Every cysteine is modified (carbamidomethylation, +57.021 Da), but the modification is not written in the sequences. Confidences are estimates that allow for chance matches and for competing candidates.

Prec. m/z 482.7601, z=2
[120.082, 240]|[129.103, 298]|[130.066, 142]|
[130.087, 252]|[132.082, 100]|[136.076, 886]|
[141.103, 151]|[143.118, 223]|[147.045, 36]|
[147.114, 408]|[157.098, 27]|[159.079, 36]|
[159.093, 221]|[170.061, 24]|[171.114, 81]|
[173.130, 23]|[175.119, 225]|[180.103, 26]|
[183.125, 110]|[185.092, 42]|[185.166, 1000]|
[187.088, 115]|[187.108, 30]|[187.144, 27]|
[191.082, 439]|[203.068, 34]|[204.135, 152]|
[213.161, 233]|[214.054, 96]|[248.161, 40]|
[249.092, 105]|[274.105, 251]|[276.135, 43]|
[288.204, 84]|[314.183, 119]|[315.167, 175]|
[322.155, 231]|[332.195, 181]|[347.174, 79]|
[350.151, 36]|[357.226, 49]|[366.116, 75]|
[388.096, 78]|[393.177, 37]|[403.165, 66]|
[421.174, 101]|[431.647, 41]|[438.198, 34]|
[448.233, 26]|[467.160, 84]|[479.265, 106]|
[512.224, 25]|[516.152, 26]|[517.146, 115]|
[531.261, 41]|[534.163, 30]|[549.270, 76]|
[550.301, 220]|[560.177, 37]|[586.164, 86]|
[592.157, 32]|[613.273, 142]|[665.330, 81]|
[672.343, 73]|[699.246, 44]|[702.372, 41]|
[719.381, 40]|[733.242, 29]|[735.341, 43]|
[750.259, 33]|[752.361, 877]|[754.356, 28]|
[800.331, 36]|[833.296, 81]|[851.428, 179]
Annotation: a2 = 185.166; y7 = 752.361; y1 = 147.114; y1-H2O = 129.103; y1-NH3 = 130.087; SDA internal = 274.105; immonium F = 120.082; b2 = 213.161; y5 = 550.301; y3 = 332.195; y8 = 851.428; y3-NH3 = 315.167; y2 = 204.135; y3-H2O = 314.183; y4 = 479.265; SDAF internal = 421.174; y6 = 665.330; AFQ internal = 347.174; y7-NH3 = 735.341; FQ internal = 276.135; SD internal = 203.068; y2-NH3 = 187.108
Call: IVSDAFQGK (99%)
Modifications: none
Calculated monoisotopic mass: 963.5025 Da
Mass error: +3.2 ppm
Explained intensity: 50%
Bonds covered: 8 of 8
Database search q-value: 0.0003

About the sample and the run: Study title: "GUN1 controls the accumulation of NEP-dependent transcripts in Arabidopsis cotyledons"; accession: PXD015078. The specimen is from Arabidopsis thaliana. Digestion: trypsin. Spectra from Q Exactive.